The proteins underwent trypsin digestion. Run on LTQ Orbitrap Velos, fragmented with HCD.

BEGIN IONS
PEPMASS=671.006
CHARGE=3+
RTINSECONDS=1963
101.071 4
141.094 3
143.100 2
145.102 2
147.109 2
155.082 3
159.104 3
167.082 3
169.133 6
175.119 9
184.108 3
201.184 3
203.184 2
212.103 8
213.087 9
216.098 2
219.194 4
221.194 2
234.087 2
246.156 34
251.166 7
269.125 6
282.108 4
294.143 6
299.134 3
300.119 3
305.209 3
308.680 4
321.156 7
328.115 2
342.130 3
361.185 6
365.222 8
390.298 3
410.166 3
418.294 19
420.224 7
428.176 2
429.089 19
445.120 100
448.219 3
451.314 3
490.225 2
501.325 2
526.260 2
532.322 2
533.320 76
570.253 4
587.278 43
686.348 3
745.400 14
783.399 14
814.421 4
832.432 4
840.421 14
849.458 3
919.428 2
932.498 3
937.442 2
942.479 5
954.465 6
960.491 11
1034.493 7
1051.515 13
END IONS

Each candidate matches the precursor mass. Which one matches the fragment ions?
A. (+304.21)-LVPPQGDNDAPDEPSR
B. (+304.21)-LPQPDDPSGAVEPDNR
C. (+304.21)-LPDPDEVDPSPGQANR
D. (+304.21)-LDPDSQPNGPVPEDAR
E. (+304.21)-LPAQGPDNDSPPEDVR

Option D: (+304.21)-LDPDSQPNGPVPEDAR.

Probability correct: 99%
Assigned peaks: 175.119 (y1 +R), 246.156 (y2 +A), 361.185 (y3 +D), 490.225 (y4 +E), 587.278 (y5 +P), 294.143 (y5²⁺), 686.348 (y6 +V), 783.399 (y7 +P), 840.421 (y8 +G), 954.465 (y9 +N), 1051.515 (y10 +P), 526.260 (y10²⁺), 418.294 (b1 +(+304.21)-L), 533.320 (b2 +D), 745.400 (b4 +PD), 832.432 (b5 +S), 960.491 (b6 +Q), 570.253 (y5-NH3), 937.442 (y9-NH3), 1034.493 (y10-NH3), 814.421 (b5-H2O), 942.479 (b6-H2O), 390.298 (a1), 932.498 (a6), 155.082 (int(GP)), 184.108 (int(PN-CO)), 212.103 (int(PN)), 213.087 (int(DP)), 216.098 (int(SQ)), 269.125 (int(PNG)), 282.108 (int(PDS-H2O)), 300.119 (int(PDS)), 328.115 (int(DPD)), 342.130 (int(PED)), 428.176 (int(PDSQ)), 101.071 (imm(Q)), 305.209 (intact tag)